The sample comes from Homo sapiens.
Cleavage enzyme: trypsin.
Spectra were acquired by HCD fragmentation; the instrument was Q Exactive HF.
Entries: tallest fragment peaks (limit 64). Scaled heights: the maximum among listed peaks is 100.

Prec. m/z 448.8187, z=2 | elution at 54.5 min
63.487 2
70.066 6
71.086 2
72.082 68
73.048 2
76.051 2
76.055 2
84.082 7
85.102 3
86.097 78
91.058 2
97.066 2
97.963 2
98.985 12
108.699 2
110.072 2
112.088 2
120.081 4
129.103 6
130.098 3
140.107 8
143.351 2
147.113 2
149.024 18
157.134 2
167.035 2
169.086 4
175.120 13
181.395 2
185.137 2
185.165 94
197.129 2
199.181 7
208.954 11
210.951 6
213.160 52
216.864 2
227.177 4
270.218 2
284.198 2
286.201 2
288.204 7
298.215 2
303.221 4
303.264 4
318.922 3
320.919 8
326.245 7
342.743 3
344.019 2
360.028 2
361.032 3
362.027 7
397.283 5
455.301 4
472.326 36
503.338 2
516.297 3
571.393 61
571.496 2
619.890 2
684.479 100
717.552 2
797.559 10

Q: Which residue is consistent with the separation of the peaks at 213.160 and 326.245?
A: Observed 113.085, residue mass 113.084, matched to leucine or isoleucine (L/I).

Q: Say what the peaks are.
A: 175.12 [y1], 288.20 [y2], 472.33 [y3], 571.39 [y4], 286.20 [y4^2+], 684.48 [y5], 342.74 [y5^2+], 797.56 [y6], 213.16 [b2], 326.25 [b3], 455.30 [y3-NH3], 185.17 [a2], 199.18 [int LL-CO], 227.18 [int LL], 270.22 [int K(prop)I-CO], 284.20 [int VK(prop)], 298.22 [int K(prop)I], 397.28 [int LVK(prop)], 72.08 [Imm-V], 86.10 [Imm-L/I], 112.09 [Imm-R-NH3]

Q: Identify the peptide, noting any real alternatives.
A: VLLVK(prop)IR (confidence 0.90)